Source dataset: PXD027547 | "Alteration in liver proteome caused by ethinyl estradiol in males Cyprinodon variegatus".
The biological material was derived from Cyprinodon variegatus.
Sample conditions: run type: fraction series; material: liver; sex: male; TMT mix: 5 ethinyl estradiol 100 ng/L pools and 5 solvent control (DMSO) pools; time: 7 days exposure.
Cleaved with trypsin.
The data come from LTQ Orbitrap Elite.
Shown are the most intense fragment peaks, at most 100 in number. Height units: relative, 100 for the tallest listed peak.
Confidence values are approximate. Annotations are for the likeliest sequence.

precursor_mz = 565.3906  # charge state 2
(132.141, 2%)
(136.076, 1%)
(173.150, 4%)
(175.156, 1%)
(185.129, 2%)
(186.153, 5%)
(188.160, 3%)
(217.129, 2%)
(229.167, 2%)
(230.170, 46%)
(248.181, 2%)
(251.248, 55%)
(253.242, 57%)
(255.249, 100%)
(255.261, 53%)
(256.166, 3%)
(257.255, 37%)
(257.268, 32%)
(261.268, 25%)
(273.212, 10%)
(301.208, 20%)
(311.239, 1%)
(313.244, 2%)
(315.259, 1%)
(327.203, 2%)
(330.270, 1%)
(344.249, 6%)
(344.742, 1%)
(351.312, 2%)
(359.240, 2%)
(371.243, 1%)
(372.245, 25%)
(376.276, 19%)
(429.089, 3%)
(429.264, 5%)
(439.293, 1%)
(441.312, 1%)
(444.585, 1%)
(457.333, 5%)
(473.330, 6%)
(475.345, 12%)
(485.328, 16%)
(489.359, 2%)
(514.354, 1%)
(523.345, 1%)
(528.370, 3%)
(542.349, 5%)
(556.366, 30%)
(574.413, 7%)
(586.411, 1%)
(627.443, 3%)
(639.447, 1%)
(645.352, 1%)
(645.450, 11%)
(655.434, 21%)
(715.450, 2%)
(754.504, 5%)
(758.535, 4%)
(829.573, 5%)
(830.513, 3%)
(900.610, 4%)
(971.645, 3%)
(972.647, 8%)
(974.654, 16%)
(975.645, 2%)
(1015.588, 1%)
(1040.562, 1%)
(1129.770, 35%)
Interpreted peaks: {"230.17": "tag ion", "1129.77": "parent", "556.37": "b4", "372.25": "b2", "655.43": "b5", "301.21": "b1", "376.28": "y1", "485.33": "b3", "475.35": "y2", "645.45": "y4", "273.21": "a1", "574.41": "y3", "344.25": "a2", "457.33": "a3", "829.57": "y6", "754.50": "b6", "758.54": "y5", "256.17": "ALA internal", "528.37": "a4", "627.44": "y4-18"}
Match: (tmt)-AALAVVK(tmt) (99%)
Modified residues: a TMT 6/10/11-plex tag on the N-terminus and a TMT 6/10/11-plex tag on K7; Calculated mass: 1128.7636 Da; From protein: Peroxisomal membrane protein 4 (A0A3Q2EC69); Protein positions: 25-31